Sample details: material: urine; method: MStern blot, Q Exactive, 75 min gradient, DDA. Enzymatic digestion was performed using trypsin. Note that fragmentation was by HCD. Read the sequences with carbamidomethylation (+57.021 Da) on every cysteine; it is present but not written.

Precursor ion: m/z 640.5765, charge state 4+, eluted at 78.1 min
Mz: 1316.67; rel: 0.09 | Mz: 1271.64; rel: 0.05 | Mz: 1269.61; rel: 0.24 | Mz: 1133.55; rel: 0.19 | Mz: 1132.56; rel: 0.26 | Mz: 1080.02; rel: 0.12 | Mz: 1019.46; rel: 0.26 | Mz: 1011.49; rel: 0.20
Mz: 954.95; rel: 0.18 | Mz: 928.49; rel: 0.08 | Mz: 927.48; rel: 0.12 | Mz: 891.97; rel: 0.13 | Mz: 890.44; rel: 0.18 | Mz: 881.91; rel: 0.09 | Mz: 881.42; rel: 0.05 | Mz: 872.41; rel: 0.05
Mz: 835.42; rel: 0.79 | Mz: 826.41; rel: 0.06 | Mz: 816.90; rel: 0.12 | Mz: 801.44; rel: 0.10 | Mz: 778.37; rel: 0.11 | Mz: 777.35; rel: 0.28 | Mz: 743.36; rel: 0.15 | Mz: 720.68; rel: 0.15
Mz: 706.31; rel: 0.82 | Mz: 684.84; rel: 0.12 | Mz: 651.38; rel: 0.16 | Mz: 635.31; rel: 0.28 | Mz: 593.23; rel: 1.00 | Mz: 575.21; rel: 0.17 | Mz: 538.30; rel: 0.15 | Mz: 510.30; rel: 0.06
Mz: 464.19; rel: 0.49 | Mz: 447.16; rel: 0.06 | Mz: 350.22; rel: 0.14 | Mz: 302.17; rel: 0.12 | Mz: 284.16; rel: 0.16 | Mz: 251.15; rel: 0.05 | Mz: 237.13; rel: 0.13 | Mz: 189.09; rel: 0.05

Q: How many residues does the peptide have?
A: It has 20 residues.

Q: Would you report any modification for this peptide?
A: The answer is no.

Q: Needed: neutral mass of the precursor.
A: Result 2558.277 Da; calc: (m/z − 1.00728) × 4.

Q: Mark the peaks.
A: y(3) at 464.19, y(4) at 593.23, y(5) at 706.31, y(6) at 777.35, y(7) at 890.44, y(12) 2+ at 816.90, y(13) 2+ at 881.42, y(14) 2+ at 954.95, y(15) 2+ at 1011.49, y(16) 2+ at 1080.02, b(2) at 189.09, b(3) at 302.17, b(5) at 538.30, b(6) at 651.38, b(8) at 927.48, b(13) 2+ at 835.42, b(14) 2+ at 891.97, y(3)-NH3 at 447.16, b(3)-H2O at 284.16, b(13)-H2O 2+ at 826.41, int. VH at 237.13, int. HL at 251.15, int. IVH at 350.22

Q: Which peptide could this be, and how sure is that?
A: TSIVHLFEWRWVDIALECER
Confidence: very strong

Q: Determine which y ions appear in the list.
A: y3, y4, y5, y6, y7, y12, y13, y14, y15 and y16.

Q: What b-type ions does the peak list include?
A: b2, b3, b5, b6, b8, b13 and b14.

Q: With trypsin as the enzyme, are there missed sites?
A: n = 1; after R10.